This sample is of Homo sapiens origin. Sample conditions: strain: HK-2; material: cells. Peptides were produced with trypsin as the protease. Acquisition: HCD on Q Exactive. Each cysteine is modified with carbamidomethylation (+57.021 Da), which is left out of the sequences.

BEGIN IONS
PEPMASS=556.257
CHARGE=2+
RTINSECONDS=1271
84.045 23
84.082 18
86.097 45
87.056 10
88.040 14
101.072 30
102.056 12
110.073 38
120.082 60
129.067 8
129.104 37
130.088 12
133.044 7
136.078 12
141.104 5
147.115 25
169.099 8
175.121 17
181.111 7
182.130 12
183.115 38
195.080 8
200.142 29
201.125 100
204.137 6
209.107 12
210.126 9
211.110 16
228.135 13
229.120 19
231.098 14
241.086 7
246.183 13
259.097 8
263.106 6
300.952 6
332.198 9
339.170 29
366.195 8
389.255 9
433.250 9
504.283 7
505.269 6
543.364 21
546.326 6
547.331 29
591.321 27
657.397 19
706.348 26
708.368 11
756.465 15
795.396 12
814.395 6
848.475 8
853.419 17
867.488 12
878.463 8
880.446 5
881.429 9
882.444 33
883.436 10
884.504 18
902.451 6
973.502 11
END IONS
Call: EEFDSDTLR
Certainty: high, 95%
Not ruled out: none
PTMs: none
Chemical formula: C46H70N12O20
Monoisotopic mass: 1110.4829 Da
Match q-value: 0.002
Protein: Protein disulfide-isomerase A4 (PDIA4, P13667)
Location: 491-499
Peptide ends: one end was not made by the enzyme
Residues whose order the peaks leave open: T7-L8
Explained peaks: 175.121 is y1 +R, 389.255 is y3 +TL, 504.283 is y4 +D, 591.321 is y5 +S, 706.348 is y6 +D, 853.419 is y7 +F, 259.097 is b2 +EE, 241.086 is b2-H2O, 102.056 is a1, 231.098 is a2, 84.045 is immonium E-H2O, 86.097 is immonium L/I, 88.040 is immonium D, 120.082 is immonium F